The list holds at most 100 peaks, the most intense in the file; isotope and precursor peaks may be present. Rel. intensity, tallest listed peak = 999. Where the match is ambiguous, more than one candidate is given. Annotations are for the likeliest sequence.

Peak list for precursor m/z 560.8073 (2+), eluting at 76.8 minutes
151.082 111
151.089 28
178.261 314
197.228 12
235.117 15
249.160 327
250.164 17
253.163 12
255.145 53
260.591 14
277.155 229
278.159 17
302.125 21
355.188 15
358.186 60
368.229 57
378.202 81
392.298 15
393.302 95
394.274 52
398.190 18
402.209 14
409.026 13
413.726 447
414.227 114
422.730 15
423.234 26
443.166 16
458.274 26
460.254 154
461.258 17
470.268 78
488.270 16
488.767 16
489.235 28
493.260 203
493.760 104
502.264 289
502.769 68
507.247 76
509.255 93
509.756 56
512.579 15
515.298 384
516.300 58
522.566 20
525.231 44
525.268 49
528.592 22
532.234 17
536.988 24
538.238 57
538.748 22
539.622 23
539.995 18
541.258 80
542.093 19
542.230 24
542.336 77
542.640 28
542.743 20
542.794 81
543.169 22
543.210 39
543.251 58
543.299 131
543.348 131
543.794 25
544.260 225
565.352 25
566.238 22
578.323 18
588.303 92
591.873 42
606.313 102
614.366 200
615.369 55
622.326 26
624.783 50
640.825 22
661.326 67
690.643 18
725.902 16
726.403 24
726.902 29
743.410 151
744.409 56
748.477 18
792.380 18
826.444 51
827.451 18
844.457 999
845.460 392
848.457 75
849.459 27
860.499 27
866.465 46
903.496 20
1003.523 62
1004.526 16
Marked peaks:
  249.160 a2
  250.164 a2 M+1
  255.145 y2
  277.155 b2
  278.159 b2 M+1
  368.229 y3
  378.202 b3
  413.726 y7-H2O 2+
  414.227 y7-H2O 2+ M+1
  422.730 y7 2+
  470.268 y8-H2O 2+
  489.235 b4-H2O
  493.260 b8-H2O 2+
  493.760 b8-H2O 2+ M+1
  502.264 b8 2+
  502.769 b8 2+ M+1
  507.247 b4
  515.298 y4
  516.300 y4 M+1
  588.303 b5-H2O
  606.313 b5
  614.366 y5
  615.369 y5 M+1
  743.410 y6
  744.409 y6 M+1
  826.444 y7-H2O
  827.451 y7-H2O M+1
  844.457 y7
  845.460 y7 M+1
  848.457 b7-H2O
  849.459 b7-H2O M+1
  866.465 b7
  1003.523 b8
  1004.526 b8 M+1
Rank 1: YLTEVFLHV (confident)
Bonds covered: 7 of 8
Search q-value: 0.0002
Source protein: B-cell scaffold protein with ankyrin repeats (BANK1, Q8NDB2)
Residues: 43-51
Measured neutral mass: 1119.600 Da
Order not fixed by the main ion series: Y1-L2

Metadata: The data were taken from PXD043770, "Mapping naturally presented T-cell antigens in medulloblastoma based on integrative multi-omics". The analysed material came from Homo sapiens. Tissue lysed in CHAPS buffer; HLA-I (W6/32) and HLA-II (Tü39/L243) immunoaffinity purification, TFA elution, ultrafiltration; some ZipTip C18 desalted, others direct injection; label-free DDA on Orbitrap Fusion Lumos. Conditions of this sample: material: brain tumor tissue; clinical group: medulloblastoma; extract: HLA class I immunoprecipitation (W6/32). Digestion protocol: none (no protease). Run on Orbitrap Fusion Lumos, fragmented with CID.